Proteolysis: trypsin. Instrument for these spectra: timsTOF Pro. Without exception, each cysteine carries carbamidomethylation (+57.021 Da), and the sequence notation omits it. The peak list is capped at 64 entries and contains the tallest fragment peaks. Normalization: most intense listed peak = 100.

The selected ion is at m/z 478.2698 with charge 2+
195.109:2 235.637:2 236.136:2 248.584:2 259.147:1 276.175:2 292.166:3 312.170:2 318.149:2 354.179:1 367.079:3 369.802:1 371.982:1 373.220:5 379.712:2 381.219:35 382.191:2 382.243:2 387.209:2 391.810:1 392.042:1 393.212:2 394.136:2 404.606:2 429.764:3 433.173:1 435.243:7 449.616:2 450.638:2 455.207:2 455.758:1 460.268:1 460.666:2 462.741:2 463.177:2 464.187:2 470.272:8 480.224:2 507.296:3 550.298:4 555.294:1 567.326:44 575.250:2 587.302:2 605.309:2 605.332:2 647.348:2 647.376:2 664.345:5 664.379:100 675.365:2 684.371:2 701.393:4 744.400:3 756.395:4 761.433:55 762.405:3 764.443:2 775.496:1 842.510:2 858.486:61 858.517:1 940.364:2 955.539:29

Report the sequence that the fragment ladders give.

The precursor's neutral mass is 954.525 Da, given m/z 478.2698 and charge 2+.

With water plus a proton (19.018) as the starting point, the y ladder from the C-terminus reads:
y 373.220: +354.202 = a gap, not read here
y 470.272: +97.052 = P
y 567.326: +97.054 = P
y 664.379: +97.053 = P
y 761.433: +97.054 = P
y 858.486: +97.053 = P
Remaining mass between the last y ion and MH+: 97.05 = P

From these steps alone: PPPPPP<354.202>.

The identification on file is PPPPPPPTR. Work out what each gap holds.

PTR accounts for the 354.202 gap (calc. 354.202).
Peptide mass: 954.529 Da (calculated).

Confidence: 99%
Fragment annotation: 235.637 y4++, 292.166 b3, 373.220 y3, 381.219 y7++, 393.212 internal PPPT, 470.272 y4, 550.298 y5-NH3, 567.326 y5, 647.348 y6-NH3, 664.379 y6, 744.400 y7-NH3, 761.433 y7, 858.486 y8, 955.539 p